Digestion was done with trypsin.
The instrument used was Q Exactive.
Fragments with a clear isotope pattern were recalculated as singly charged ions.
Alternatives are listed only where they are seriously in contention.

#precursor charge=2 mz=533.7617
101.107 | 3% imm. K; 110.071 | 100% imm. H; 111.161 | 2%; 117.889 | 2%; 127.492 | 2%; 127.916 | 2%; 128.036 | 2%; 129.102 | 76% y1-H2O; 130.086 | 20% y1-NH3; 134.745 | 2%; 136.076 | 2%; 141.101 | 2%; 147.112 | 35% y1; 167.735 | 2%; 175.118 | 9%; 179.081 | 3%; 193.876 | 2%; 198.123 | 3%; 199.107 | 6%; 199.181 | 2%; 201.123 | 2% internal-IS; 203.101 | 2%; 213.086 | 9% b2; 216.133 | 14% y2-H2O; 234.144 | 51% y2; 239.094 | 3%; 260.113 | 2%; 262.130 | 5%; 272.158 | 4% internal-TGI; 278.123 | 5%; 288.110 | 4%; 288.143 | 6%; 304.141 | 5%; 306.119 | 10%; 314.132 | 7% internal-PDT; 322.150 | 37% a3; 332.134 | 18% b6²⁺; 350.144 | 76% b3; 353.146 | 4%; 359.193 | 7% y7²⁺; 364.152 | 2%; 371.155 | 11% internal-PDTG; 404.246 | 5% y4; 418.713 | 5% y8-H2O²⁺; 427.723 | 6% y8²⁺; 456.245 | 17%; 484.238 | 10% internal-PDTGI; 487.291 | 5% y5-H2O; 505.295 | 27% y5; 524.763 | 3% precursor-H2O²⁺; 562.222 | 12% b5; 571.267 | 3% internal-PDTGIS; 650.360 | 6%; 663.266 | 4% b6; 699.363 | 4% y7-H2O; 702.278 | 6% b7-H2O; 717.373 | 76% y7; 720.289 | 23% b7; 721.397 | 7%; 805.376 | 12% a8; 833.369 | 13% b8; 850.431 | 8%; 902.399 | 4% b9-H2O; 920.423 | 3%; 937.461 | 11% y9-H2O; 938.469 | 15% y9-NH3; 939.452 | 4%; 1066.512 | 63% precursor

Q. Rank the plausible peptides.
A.
1) (-17.03)-QTHPDTGISK | confident

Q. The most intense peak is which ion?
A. That peak, m/z 110.071, is imm. H: the immonium ion of histidine.

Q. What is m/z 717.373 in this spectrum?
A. m/z 717.373 is due to y7, that is, the last 7 residues (PDTGISK), charge 1+.

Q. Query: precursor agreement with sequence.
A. Using the theoretical m/z of 533.7618, one obtains an error of -0.2 ppm.

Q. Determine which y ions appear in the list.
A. y1, y2, y4, y5, y7 and y8.